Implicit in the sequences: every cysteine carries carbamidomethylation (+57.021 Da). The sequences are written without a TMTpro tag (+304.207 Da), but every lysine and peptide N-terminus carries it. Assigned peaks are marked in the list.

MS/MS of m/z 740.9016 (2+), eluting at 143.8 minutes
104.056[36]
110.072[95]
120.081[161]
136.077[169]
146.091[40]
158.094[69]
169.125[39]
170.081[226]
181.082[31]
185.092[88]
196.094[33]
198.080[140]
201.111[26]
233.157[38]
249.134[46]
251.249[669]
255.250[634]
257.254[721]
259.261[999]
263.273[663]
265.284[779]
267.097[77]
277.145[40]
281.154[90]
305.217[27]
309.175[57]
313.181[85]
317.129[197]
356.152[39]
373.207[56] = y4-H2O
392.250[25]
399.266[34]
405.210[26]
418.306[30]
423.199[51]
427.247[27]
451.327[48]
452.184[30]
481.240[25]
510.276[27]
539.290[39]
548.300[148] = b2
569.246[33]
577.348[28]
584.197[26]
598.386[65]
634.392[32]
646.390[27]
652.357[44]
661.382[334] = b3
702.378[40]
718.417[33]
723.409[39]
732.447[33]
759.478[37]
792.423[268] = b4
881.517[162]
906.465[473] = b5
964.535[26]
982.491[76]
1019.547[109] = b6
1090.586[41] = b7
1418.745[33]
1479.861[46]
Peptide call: QDLMNIAGTTL [0.99]
Modified residues: only the fixed ones
Theoretical neutral mass: 1479.7928 Da
Share of listed intensity explained: 16%
Bonds covered: 6 of 10
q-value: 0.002
Source protein: T-complex protein 1 subunit beta (Cct2, G3HZ42)
Protein positions: 157-167
Organism: Cricetulus griseus
Measured neutral mass: 1479.789 Da
Residues whose order the peaks leave open: Q1-D2, G8-L11

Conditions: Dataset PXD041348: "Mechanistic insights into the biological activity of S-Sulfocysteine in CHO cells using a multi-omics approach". Organism of origin: Cricetulus griseus. The sample: run type: fraction series; strain: CHO-K1 GS; material: cells; extract: tryptic peptides, high pH reversed-phase fraction; fraction: fraction 3. Protease: trypsin. The experiment used timsTOF Pro as its mass spectrometer.